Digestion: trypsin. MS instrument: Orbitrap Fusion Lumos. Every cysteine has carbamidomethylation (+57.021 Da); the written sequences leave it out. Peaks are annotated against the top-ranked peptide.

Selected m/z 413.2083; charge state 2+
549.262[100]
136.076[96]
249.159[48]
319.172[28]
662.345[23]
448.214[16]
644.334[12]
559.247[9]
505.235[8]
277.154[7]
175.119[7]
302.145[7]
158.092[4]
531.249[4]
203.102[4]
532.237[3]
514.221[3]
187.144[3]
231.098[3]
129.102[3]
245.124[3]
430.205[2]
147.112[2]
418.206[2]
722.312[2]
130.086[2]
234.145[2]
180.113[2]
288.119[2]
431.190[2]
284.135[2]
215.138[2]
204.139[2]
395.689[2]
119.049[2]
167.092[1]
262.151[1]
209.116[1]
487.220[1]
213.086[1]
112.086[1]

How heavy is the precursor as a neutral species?
It comes to 824.402 Da, via (m/z − 1.00728) × 2.

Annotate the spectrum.
y1: 175.119
y2: 262.151
y3: 319.172
y4: 448.214
y5: 549.262
y6: 662.345
b2: 277.154
y1-NH3: 158.092
y2-NH3: 245.124
y3-NH3: 302.145
y4-H2O: 430.205
y4-NH3: 431.190
y5-H2O: 531.249
y5-NH3: 532.237
y6-H2O: 644.334
a2: 249.159
internal-LT-CO: 187.144
internal-TE-CO: 203.102
internal-TE-H2O: 213.086
internal-LT: 215.138
internal-TE: 231.098
internal-TEG: 288.119
immonium R-NH3: 112.086
immonium Y: 136.076

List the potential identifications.
1. YLTEGSR [firm]